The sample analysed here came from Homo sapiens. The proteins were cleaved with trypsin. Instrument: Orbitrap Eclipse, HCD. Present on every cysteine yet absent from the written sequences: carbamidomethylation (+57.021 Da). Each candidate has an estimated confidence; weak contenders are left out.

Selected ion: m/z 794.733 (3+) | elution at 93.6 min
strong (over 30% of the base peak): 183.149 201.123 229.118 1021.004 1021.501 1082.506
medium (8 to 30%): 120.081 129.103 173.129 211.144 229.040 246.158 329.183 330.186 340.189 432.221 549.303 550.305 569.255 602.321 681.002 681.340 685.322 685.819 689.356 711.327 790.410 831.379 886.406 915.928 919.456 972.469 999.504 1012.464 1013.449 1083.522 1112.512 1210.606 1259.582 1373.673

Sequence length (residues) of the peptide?
21 residues.

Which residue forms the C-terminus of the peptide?
It is arginine (R).

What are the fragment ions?
- 183.149: internal LP-CO
- 201.123: a2
- 211.144: internal LP
- 229.118: b2
- 246.158: y2
- 340.189: internal PIE
- 432.221: y4
- 569.255: internal PIEND
- 602.321: y6
- 681.002: y18^3+
- 681.340: y18^3+ 13C
- 689.356: y7
- 790.410: y8
- 915.928: y16^2+
- 919.456: y9
- 972.469: y17^2+
- 1012.464: y18-NH3^2+
- 1021.004: y18^2+
- 1021.501: y18^2+ 13C
- 1082.506: y10
- 1210.606: y11
- 1373.673: y12

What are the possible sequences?
  DLLPIENDVYKYETSGIGEAR, almost certain, 99%